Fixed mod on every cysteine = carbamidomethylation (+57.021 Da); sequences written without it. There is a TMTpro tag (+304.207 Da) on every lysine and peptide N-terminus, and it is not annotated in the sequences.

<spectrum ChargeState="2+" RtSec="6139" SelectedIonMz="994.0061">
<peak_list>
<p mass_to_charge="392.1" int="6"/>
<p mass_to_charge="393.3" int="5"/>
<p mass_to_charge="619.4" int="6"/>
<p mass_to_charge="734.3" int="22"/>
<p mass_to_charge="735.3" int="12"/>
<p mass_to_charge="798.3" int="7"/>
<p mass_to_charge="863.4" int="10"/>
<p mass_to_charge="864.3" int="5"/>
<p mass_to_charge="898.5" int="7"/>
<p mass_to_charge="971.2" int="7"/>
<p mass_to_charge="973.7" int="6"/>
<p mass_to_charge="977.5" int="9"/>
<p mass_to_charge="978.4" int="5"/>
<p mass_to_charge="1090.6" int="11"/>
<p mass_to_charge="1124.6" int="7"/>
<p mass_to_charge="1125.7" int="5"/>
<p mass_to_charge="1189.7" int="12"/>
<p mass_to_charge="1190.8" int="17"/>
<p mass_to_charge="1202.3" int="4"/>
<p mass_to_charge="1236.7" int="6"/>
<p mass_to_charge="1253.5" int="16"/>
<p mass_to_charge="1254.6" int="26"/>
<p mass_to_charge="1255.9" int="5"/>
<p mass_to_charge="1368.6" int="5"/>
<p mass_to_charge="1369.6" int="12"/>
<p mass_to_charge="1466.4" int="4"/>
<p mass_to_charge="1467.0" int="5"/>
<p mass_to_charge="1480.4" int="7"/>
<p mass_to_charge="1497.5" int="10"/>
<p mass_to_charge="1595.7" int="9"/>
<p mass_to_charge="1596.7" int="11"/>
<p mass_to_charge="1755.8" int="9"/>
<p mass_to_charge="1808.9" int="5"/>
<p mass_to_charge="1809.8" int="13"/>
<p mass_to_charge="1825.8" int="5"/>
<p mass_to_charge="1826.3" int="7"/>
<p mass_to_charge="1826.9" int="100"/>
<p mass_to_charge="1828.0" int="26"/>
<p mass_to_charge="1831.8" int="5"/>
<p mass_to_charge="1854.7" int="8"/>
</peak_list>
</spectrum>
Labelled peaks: [(392.1, "b1"), (619.4, "b3"), (734.3, "b4"), (735.3, "b4 iso1"), (798.3, "y6"), (863.4, "b5"), (864.3, "b5 iso1"), (977.5, "b6"), (978.4, "b6 iso1"), (1090.6, "b7"), (1124.6, "y9"), (1125.7, "y9 iso1"), (1189.7, "b8"), (1236.7, "y10-NH3"), (1253.5, "y10"), (1368.6, "y11"), (1595.7, "y13"), (1596.7, "y13 iso1")]
Potential peptides:
* SVQDENLVFEEFAR (very high, 99%)
Modifications: only the fixed ones | Monoisotopic mass: 1986.0019 Da | Precursor error: -2.1 ppm | Source protein: S-arrestin (Sag, P20443) | Protein positions: 368-381 | Measured neutral mass: 1985.998 Da | Stretches of unproven order: V2-Q3, F9-R14

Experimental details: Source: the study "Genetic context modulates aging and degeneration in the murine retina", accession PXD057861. Source species: Mus musculus. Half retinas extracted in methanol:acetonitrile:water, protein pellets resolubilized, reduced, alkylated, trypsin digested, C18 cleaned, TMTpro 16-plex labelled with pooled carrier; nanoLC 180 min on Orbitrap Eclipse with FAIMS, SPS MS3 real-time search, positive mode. The sample: material: retina; mixed conditions: nine mouse strains at 4, 12 and 18 months, both sexes, plus pooled carrier channel. Proteins were cut into peptides with trypsin. Fragment spectra were generated by CID and measured on Orbitrap Eclipse. MS2 resolution: low (0.5 m/z tolerance).